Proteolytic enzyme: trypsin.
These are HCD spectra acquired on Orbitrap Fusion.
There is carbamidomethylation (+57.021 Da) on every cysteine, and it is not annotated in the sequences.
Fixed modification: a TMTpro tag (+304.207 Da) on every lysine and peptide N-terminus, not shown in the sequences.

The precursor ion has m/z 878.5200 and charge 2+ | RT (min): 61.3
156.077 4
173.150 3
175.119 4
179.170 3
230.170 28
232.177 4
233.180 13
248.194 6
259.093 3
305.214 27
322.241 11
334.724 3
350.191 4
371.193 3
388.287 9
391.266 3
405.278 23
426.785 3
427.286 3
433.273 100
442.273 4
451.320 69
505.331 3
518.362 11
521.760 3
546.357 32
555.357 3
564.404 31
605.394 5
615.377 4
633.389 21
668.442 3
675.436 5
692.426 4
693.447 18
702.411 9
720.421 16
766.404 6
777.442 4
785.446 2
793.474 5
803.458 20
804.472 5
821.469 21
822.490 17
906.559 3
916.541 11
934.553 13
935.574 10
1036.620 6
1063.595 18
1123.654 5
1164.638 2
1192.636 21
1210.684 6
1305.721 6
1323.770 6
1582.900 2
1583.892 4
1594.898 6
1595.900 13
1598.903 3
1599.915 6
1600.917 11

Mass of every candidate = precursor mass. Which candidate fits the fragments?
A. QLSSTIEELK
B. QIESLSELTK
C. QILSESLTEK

The answer is A. Looking at matched b and y ions, we get 18 for A, 6 for B and 6 for C.

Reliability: high
Fragment ions: 259.09 -> internal EE, 305.21 -> intact tag, 405.28 -> a1, 433.27 -> b1, 451.32 -> y1, 518.36 -> a2, 546.36 -> b2, 564.40 -> y2, 605.39 -> a3, 615.38 -> b3-H2O, 633.39 -> b3, 675.44 -> y3-H2O, 692.43 -> a4, 693.45 -> y3, 702.41 -> b4-H2O, 720.42 -> b4, 793.47 -> a5, 803.46 -> b5-H2O, 804.47 -> y4-H2O, 821.47 -> b5, 822.49 -> y4, 906.56 -> a6, 916.54 -> b6-H2O, 934.55 -> b6, 935.57 -> y5, 1036.62 -> y6, 1063.60 -> b7, 1123.65 -> y7, 1164.64 -> a8, 1192.64 -> b8, 1210.68 -> y8, 1305.72 -> b9, 1323.77 -> y9